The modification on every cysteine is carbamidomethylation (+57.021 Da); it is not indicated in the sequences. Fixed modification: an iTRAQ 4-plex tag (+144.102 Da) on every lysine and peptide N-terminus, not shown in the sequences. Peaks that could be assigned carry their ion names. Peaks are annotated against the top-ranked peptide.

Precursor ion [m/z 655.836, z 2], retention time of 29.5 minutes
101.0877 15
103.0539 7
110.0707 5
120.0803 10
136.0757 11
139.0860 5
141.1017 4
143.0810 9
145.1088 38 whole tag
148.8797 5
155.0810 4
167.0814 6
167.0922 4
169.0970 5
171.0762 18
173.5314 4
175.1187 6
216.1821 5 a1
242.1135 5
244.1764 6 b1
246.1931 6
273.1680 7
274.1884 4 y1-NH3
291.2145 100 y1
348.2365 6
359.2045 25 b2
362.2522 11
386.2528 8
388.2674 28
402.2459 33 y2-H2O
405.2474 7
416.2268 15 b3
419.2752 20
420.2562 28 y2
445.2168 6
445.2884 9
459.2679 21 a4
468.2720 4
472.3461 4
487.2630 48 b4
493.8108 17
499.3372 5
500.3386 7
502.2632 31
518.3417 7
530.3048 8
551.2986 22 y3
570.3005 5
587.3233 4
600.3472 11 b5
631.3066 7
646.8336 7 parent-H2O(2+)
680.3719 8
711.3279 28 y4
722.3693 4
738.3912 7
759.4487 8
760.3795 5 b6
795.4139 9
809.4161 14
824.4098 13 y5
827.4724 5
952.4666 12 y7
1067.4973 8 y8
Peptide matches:
  VDGALCMEK - high, 99%
Mods: only the fixed ones; Theoretical neutral mass: 1309.6614 Da; Matched intensity: 53%; Backbone bonds with an ion: 8 of 8; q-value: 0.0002

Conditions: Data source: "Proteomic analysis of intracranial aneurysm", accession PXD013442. Sample source (organism): Homo sapiens. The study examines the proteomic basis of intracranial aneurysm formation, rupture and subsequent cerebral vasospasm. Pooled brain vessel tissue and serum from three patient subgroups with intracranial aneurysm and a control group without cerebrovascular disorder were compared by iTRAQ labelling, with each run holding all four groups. Sample details: material: brain vessel tissue; groups in itraq mix: control and three intracranial aneurysm subgroups (pooled). The protein sample was treated with trypsin for digestion. Precursors were fragmented using HCD; instrument: LTQ Orbitrap.